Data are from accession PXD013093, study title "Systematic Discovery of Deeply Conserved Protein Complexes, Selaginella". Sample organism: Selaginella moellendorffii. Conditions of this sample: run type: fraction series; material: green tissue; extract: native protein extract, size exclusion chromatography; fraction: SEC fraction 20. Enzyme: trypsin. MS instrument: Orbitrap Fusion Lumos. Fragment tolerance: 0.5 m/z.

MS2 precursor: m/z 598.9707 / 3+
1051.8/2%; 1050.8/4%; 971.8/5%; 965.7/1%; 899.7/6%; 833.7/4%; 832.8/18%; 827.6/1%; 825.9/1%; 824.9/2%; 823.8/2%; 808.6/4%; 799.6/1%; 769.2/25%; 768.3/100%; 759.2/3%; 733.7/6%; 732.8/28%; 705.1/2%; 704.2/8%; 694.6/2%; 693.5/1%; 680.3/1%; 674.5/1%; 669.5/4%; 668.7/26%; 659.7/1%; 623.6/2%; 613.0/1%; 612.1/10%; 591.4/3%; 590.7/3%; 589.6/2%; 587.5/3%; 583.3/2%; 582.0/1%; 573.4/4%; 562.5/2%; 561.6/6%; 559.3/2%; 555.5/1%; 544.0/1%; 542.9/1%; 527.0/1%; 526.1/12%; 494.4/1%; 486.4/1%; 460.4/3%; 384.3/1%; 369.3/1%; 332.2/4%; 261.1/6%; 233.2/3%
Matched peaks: 1050.8 [y9+], 526.1 [y9++], 561.6 [y10++], 612.1 [y11++], 668.7 [y12++], 704.2 [y13++], 732.8 [y14++], 768.3 [y15++], 832.8 [y16++], 261.1 [b2+], 332.2 [b3+], 460.4 [b5+], 573.4 [b6+], 899.7 [b10+], 759.2 [y15-H2O++], 233.2 [a2+], 1051.8 [y9+ isotope]
Peptide call: MEAGALTAPGWIQNAHK, almost certain, 99%
Share of listed intensity explained: 71%
From protein: Cupin type-1 domain-containing protein (SELMODRAFT_159799, D8SZZ4)
Order not fixed by the main ion series: P9-G10, W11-K17